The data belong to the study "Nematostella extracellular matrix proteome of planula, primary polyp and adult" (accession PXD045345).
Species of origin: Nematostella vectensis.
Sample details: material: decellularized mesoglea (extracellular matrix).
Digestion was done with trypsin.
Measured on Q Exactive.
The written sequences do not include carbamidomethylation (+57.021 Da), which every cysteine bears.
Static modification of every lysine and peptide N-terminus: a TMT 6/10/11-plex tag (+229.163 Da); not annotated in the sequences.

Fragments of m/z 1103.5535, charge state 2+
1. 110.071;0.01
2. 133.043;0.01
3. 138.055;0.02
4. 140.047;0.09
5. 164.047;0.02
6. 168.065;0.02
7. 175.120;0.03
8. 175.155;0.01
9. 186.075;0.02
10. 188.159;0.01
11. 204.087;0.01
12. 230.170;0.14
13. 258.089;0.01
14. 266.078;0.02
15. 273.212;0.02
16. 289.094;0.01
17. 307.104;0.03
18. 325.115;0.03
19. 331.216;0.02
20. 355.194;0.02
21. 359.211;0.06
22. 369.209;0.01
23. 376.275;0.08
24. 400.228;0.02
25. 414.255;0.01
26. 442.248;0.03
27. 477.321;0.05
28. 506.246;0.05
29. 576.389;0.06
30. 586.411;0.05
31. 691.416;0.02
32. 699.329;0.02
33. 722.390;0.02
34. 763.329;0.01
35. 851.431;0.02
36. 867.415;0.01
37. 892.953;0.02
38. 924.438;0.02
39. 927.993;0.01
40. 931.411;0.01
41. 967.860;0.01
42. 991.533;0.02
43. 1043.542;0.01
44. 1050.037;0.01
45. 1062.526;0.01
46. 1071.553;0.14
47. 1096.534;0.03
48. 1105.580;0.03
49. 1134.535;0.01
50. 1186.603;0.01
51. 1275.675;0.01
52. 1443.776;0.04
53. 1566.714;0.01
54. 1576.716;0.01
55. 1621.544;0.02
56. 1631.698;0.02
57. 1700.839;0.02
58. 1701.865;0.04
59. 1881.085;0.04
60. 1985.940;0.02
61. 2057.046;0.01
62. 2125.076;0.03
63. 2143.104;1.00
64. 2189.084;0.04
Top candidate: EM(ox)PCPAGLNWNDVTK (almost certain)
Elemental formula: C90[13C]8H154N22[15N]2O29S2; Theoretical neutral mass: 2205.0964 Da; Explained intensity: 32%; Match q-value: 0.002; Protein's organism: Nematostella vectensis; Precursor neutral mass: 2205.092 Da; Order not fixed by the main ion series: P3-C4, P5-A6, G7-L8, W10-N11
Peaks accounted for:
| m/z | ion |
|---|---|
| 1071.553 | precursor-CH4SO++ |
| 230.170 | tag ion |
| 376.275 | y1 |
| 359.211 | b1 |
| 576.389 | y3 |
| 477.321 | y2 |
| 506.246 | b2 |
| 1443.776 | y11 |
| 442.248 | b2-CH4SO |
| 1105.580 | y7 |
| 722.390 | y11++ |
| 691.416 | y4 |
| 331.216 | a1 |
| 699.329 | b4-CH4SO |
| 991.533 | y6 |
| 924.438 | b7-CH4SO |
| 1275.675 | y9 |
| 867.415 | b6-CH4SO |
| 763.329 | b4 |
| 1566.714 | b12-CH4SO |
| 133.043 | imm C(cam) |
| 931.411 | b6 |